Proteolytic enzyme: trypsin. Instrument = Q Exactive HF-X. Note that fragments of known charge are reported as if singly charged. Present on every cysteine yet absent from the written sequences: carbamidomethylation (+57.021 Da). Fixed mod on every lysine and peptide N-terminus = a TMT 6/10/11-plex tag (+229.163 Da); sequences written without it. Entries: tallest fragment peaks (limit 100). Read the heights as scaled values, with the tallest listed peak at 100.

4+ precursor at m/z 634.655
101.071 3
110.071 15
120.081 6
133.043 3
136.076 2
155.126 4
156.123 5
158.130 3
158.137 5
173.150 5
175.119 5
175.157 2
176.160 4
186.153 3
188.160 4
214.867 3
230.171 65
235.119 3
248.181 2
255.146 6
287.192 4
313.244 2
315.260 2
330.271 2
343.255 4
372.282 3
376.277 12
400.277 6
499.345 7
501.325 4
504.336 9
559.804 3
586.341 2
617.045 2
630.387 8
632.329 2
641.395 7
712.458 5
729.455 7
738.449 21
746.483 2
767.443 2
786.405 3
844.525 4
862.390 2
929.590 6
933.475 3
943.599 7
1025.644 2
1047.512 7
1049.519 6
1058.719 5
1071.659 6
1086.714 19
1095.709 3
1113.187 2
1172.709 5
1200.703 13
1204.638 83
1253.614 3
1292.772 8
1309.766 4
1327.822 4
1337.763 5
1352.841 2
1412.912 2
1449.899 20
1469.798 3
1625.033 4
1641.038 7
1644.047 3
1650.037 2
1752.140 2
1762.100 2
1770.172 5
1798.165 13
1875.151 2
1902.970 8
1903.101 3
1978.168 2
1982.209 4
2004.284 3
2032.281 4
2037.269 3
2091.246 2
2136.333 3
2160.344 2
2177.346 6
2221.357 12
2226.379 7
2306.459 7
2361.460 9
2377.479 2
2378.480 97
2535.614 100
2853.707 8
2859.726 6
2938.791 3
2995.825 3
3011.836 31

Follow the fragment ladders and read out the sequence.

Taking the precursor at m/z 634.655 with its charge of 4+, we get a neutral mass of 2534.591 Da.

The y ions, taken from the C-terminus, build up from water plus a proton (19.018):
y1 376.277: +357.259 = K(+229.16)
y2 504.336: +128.059 = Q
y3 641.395: +137.059 = H
y4 738.449: +97.054 = P
y5 1095.709: +357.260 = K(+229.16)
y 1352.841: +257.132 = maybe A + W, or R + T; order not shown
y 1449.899: +97.058 = P
y 2037.269: +587.370 = residues left unassigned
y 2136.333: +99.064 = V
Difference between MH+ and the last y ion: 399.27 = maybe A + V, or G + L/I, after taking off the terminal +229.16; order not shown

Reading the b ions from the N-terminus, with a proton (1.007) as the start:
b1 287.192: +286.185 = G with the terminal +229.16
b2 400.277: +113.085 = L/I
b3 499.345: +99.068 = V
b4 630.387: +131.042 = M
b5 729.455: +99.068 = V
b6 1086.714: +357.259 = K(+229.16)
b 1327.822: +241.108 = residues left unassigned
b 1798.165: +470.343 = maybe K(+229.16) + L/I; order not shown
b 2032.281: +234.116 = maybe A + Y, or F + S, or H + P; order not shown
b 2160.344: +128.063 = Q
From the final b ion to the whole peptide (MH+ minus water): 357.24 = K(+229.16)

Across the two ladders, b 1327.822 to the complement of y 1352.841: 144.06 = maybe G + S; order not shown
Across the two ladders, b 1327.822 to the complement of y 1095.709: 113.07 = L/I

Sequence with mass gaps: GLVMVKP[gap 144.06]LKPHQK. Any L could be I.

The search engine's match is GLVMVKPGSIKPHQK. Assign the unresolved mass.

144.06: GS, 144.053 by calculation
The peptide's calculated mass is 2534.591 Da.

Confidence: high
Peak annotations: 2535.614 parent; 230.171 cleaved tag; 738.449 y4; 1449.899 y9; 1086.714 b6; 110.071 immonium H; 1798.165 b11; 376.277 y1; 504.336 y2; 630.387 b4; 499.345 b3; 641.395 y3; 729.455 b5; 400.277 b2; 1071.659 b14-H2O(2+); 1770.172 a11; 1058.719 a6; 712.458 int PGSIK; 1327.822 b9; 287.192 b1; 2032.281 b13; 2136.333 y13; 2037.269 y12; 372.282 a2; 1095.709 y5; 2004.284 a13; 101.071 immonium Q; 2160.344 b14; 1352.841 y8